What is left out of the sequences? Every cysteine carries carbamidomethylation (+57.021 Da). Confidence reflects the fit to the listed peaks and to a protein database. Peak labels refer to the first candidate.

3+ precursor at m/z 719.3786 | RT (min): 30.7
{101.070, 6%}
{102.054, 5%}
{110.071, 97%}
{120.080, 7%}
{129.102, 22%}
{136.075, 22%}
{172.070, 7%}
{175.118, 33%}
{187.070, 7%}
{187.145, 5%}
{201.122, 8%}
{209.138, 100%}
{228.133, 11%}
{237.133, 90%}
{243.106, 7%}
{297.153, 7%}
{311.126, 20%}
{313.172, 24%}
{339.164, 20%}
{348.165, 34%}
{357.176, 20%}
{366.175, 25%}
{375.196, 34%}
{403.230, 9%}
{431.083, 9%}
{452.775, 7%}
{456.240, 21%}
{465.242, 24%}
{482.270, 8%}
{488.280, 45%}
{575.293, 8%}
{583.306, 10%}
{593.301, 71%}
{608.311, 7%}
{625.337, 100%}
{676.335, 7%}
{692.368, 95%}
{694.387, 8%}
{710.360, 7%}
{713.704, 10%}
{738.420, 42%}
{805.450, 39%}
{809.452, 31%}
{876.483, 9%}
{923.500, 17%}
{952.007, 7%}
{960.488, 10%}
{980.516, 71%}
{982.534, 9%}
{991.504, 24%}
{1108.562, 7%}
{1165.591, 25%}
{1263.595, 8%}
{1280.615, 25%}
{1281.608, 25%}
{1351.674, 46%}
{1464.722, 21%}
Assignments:
* 175.118 = y1
* 375.196 = y3
* 488.280 = y4
* 625.337 = y5
* 313.172 = y5^2
* 738.420 = y6
* 809.452 = y7
* 923.500 = y8
* 980.516 = y9
* 1165.591 = y11
* 583.306 = y11^2
* 1280.615 = y12
* 1351.674 = y13
* 676.335 = y13^2
* 960.488 = y18^2
* 237.133 = b2
* 366.175 = b3
* 465.242 = b4
* 593.301 = b5
* 297.153 = b5^2
* 692.368 = b6
* 805.450 = b7
* 403.230 = b7^2
* 876.483 = b8
* 991.504 = b9
* 608.311 = y5-17
* 1263.595 = y12-17
* 348.165 = b3-18
* 575.293 = b5-18
* 209.138 = a2
* 713.704 = prec-17^3
* 172.070 = int GN
* 187.070 = int AD
* 228.133 = int VQ
* 243.106 = int GQG
* 339.164 = int EVQ-18
* 357.176 = int EVQ
* 456.240 = int VEVQ
* 101.070 = immonium Q
* 102.054 = immonium E
* 110.071 = immonium H
* 1281.608 = y12+i
Suggested sequence: HVEVQVIADGQGNAIHLAER [secure, 99%]
Chemical formula: C92H150N30O30
Calculated monoisotopic mass: 2155.1134 Da
Intensity explained: 89%
Backbone bonds with an ion: 16 of 19
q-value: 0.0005
Source protein: Biotin carboxylase (VC_0295, Q9KV62)
Residues: 209-228
Organism: Vibrio cholerae

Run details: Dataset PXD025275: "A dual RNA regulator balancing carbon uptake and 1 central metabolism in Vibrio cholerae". Species of origin: Vibrio cholerae O1 biovar El Tor str. N16961. Anti-FLAG co-immunoprecipitation from mid-log LB cultures; SP3 cleanup, reduction, alkylation, trypsin digestion; nanoLC on Acclaim PepMap C18 (50 cm) coupled to Q Exactive Plus; Proteome Discoverer SequestHT search. Conditions of this sample: material: cell lysate immunoprecipitate; genotype: wild type with SPA-tagged vcdP over-expression plasmid; treatment: anti-FLAG pull-down; medium: LB; time: mid-log phase. Proteins were proteolysed with trypsin. Run on Q Exactive Plus, fragmented with HCD.